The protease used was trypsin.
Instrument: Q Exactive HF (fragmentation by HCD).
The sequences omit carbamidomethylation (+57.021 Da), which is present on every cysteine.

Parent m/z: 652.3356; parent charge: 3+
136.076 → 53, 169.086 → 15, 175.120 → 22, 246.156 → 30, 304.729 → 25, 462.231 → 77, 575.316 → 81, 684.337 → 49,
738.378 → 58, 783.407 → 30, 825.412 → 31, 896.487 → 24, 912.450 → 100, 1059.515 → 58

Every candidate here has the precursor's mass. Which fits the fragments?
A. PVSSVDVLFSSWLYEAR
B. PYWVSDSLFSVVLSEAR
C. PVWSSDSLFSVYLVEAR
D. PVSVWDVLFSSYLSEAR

(D)
b and y ion matches: 2 for A, 4 for B, 2 for C and 11 for D.

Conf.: confident
What each peak is: 175.12: y1, 246.16: y2, 462.23: y4, 575.32: y5, 738.38: y6, 825.41: y7, 912.45: y8, 1059.52: y9, 684.34: b6, 783.41: b7, 896.49: b8, 136.08: imm(Y)